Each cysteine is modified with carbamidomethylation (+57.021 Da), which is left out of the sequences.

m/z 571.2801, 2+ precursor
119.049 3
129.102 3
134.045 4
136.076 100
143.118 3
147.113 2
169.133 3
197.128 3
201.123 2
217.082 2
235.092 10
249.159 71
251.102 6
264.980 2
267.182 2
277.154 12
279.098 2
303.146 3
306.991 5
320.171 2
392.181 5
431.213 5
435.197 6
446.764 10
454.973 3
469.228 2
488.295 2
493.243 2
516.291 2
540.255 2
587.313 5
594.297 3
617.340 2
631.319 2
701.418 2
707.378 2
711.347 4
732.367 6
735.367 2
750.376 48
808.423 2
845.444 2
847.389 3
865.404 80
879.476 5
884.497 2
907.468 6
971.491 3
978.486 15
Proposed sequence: YLDYRPVTD
Reliability: 0.99
Theoretical neutral mass: 1140.5451 Da
From protein: Melanoma-associated antigen E1 (MAGEE1, Q9HCI5)
Position in protein: 637-645
Protein's organism: Homo sapiens
Precursor neutral mass: 1140.546 Da
Stretches of unproven order: P6-V7
Assignments: 134.045 is y1; 136.076 is Imm-Y; 169.133 is PV-CO internal; 197.128 is PV internal; 201.123 is VT internal; 217.082 is y2-H2O; 235.092 is y2; 249.159 is a2; 251.102 is DY-CO internal; 277.154 is b2; 279.098 is DY internal; 320.171 is YR internal; 392.181 is b3; 431.213 is y4; 435.197 is DYR internal; 516.291 is YRPV internal; 587.313 is y5; 711.347 is b5; 732.367 is y6-H2O; 750.376 is y6; 847.389 is y7-H2O; 865.404 is y7; 879.476 is a7; 907.468 is b7; 978.486 is y8

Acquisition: The sample is from Homo sapiens. Peptides were fragmented with HCD.